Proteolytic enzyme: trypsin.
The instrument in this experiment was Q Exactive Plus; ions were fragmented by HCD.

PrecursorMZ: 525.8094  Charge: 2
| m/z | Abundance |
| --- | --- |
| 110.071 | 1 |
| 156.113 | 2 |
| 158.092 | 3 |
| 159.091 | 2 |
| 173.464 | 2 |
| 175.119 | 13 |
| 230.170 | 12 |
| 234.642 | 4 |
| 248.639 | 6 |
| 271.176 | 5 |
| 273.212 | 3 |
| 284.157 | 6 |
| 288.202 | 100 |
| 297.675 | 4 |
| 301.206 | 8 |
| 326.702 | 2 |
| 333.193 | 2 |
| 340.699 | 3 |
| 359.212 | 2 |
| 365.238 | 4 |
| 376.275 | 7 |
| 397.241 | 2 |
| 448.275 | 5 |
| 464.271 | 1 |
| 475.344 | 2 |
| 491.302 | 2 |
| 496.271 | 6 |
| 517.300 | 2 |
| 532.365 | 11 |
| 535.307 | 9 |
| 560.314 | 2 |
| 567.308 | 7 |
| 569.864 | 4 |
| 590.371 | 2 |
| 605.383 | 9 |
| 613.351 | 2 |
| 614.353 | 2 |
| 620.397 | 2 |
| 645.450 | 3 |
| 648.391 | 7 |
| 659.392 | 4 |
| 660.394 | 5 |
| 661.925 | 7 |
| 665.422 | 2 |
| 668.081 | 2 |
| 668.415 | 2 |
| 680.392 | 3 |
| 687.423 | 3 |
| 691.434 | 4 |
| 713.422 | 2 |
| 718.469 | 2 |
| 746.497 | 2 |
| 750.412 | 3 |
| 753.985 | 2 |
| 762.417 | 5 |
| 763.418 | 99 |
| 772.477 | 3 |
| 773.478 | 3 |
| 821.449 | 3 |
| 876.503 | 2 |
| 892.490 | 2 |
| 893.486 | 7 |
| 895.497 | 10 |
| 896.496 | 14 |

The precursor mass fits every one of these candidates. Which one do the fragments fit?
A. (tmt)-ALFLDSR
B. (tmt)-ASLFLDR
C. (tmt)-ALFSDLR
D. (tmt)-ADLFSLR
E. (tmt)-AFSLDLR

E

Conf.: 99%
Fragment annotation: y1-NH3 (158.09), y1 (175.12), intact tag (230.17), y2-NH3 (271.18), a1 (273.21), y2 (288.20), b1 (301.21), b2 (448.28), precursor-NH3^2+ (517.30), b3 (535.31), a4 (620.40), b4 (648.39), y6 (750.41), b5 (763.42), b6 (876.50)
Apparently also in the isolation window: (tmt)-TISGALLPVDK(tmt) (3+, m/z 524.66): y1 (376.28), y2 (491.30), y3 (590.37), b5 (659.39), y4 (687.42), b6 (772.48)